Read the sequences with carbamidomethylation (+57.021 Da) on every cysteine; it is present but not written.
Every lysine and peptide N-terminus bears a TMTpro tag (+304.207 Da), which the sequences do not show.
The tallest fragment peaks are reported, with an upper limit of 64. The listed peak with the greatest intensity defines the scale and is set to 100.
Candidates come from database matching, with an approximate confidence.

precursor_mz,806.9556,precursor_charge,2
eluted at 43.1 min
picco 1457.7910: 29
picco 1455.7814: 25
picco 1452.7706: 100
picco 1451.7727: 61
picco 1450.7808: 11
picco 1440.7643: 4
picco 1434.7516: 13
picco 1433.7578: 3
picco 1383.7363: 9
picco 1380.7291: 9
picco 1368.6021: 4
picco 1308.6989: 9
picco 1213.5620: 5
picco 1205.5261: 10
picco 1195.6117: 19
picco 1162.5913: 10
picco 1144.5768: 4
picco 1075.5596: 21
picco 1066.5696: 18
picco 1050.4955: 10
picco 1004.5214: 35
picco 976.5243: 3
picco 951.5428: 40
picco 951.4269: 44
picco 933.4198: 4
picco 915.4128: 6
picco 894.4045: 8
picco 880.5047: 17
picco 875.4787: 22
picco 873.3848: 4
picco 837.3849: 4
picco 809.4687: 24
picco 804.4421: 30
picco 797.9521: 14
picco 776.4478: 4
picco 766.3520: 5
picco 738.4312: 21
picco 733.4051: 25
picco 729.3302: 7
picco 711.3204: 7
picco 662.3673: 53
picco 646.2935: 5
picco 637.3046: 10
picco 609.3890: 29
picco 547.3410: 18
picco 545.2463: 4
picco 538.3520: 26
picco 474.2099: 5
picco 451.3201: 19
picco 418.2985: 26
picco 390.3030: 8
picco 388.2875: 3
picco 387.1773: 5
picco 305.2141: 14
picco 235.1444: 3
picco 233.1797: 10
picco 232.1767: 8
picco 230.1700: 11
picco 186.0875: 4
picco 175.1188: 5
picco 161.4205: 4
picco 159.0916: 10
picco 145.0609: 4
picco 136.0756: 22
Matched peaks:
451.3201  y1
538.3520  y2
609.3890  y3
738.4312  y4
809.4687  y5
880.5047  y6
951.5428  y7
1066.5696  y8
1195.6117  y9
418.2985  b1
547.3410  b2
662.3673  b3
733.4051  b4
804.4421  b5
875.4787  b6
1004.5214  b7
1075.5596  b8
1162.5913  b9
1144.5768  b9-H2O
390.3030  a1
776.4478  a5
976.5243  a7
797.9521  p-H2O^2
305.2141  intact tag
Proposed sequence: LEDAAAEASK - 0.99
Mods: only the fixed ones
Error: +0.1 ppm
Bond coverage: 9 of 9
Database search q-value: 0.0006
Protein: Serine/threonine-protein kinase MRCK beta (Cdc42bpb, Q7TT50)
Location: 633-642
Taxon: Mus musculus
Measured neutral mass: 1611.897 Da

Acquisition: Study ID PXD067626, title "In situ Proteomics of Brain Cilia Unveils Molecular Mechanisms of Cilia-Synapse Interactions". Sample source (organism): Mus musculus. Conditions of this sample: extract: streptavidin-enriched biotinylated proteins; fraction: fraction 3. The digestion used trypsin. The peptide ions were fragmented by HCD.